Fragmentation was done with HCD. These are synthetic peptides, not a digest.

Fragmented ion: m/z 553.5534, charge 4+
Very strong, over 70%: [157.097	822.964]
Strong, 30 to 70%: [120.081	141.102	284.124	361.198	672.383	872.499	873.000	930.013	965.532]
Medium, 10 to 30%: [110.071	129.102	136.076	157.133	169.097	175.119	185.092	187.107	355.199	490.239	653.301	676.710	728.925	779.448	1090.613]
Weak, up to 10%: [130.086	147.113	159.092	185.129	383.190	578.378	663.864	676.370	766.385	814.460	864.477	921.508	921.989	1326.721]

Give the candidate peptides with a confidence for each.
  SPPADVSTLPRPVKLYEWR [very high]

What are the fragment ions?
175.119 (y1+) | 361.198 (y2+) | 490.239 (y3+) | 653.301 (y4+) | 766.385 (y5+) | 1090.613 (y8+) | 672.383 (y10++) | 728.925 (y11++) | 779.448 (y12++) | 822.964 (y13++) | 872.499 (y14++) | 930.013 (y15++) | 965.532 (y16++) | 676.370 (y17+++) | 185.092 (b2+) | 1326.721 (y10-NH3+) | 663.864 (y10-NH3++) | 814.460 (y13-NH3++) | 921.508 (y15-NH3++) | 157.097 (a2+) | 141.102 (int(PA-CO)) | 169.097 (int(PA)) | 187.107 (int(VS)) | 284.124 (int(PAD)) | 383.190 (int(PADV)) | 578.378 (int(PRPVK)) | 136.076 (imm(Y)) | 159.092 (imm(W)) | 676.710 (y17+++ isotope) | 873.000 (y14++ isotope)

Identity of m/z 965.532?
At m/z 965.532: y16++, corresponding to the last 16 residues (ADVSTLPRPVKLYEWR), charge 2+.

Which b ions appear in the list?
b2.

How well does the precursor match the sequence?
Error in ppm: -0.1 (calculated m/z 553.5535).